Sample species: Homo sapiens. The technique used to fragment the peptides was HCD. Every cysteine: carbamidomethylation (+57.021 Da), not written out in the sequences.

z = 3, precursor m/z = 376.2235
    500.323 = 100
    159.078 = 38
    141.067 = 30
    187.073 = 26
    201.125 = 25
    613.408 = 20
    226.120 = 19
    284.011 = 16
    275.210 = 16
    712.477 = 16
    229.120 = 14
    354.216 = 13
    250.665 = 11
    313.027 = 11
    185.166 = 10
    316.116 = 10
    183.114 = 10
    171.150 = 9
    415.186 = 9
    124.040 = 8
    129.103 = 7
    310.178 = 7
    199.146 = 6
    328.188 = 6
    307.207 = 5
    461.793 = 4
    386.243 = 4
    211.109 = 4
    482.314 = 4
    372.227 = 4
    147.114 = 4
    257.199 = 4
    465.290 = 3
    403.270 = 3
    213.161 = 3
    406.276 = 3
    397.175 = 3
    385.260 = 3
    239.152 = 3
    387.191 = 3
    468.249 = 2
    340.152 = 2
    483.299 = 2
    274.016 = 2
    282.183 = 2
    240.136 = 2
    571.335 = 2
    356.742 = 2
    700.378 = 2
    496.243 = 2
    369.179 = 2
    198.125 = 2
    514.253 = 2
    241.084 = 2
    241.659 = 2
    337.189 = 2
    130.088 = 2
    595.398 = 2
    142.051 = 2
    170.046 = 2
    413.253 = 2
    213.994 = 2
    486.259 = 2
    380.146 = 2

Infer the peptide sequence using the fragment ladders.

The precursor is at m/z 376.2235, its charge is 3+, and its neutral mass is 1125.649 Da.

The y ladder begins at 19.018 (water plus a proton) and is read from the C-terminus:
y1 147.114: +128.096 = K
y2 275.210: +128.096 = K
y3 403.270: +128.060 = Q
y4 500.323: +97.053 = P
y5 613.408: +113.085 = L/I
y6 712.477: +99.069 = V
Gap from the last y ion to MH+: 414.18 = residues not identified by this step

We read the b series from the N-terminus, starting from a proton (1.007):
b ion 187.073: +186.066 = a gap (could be W, or A + D, or E + G, in either order)
b ion 316.116: +129.043 = E
b ion 415.186: +99.070 = V
b ion 514.253: +99.067 = V

From these steps alone: <gap 186.066>EVVLPQKK. Mass does not tell L from I, so L stands for either.

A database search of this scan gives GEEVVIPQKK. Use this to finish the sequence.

186.066 Da is GE, whose residues add up to 186.064.
Peptide mass: 1125.639 Da (calculated).

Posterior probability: 99%
Ion assignments: 500.323 = y4, 159.078 = a2, 187.073 = b2, 201.125 = int(EV-CO), 613.408 = y5, 226.120 = int(PQ), 275.210 = y2, 712.477 = y6, 229.120 = int(EV), 354.216 = int(PQK), 250.665 = y4 2+, 185.166 = int(VI-CO), 316.116 = b3, 171.150 = int(VV-CO), 415.186 = b4, 129.103 = y1-H2O, 310.178 = int(EVV-H2O), 199.146 = int(VV), 328.188 = int(EVV), 307.207 = y5 2+, 461.793 = y8-H2O 2+, 386.243 = y3-NH3, 211.109 = int(EV-H2O), 482.314 = y4-H2O, 147.114 = y1, 257.199 = y2-H2O, 403.270 = y3, 213.161 = int(VI), 406.276 = y7 2+, 397.175 = b4-H2O, 385.260 = y3-H2O, 387.191 = a4, 483.299 = y4-NH3, 356.742 = y6 2+, 496.243 = b5-H2O, 198.125 = int(PQ-CO), 514.253 = b5, 130.088 = y1-NH3, 486.259 = a5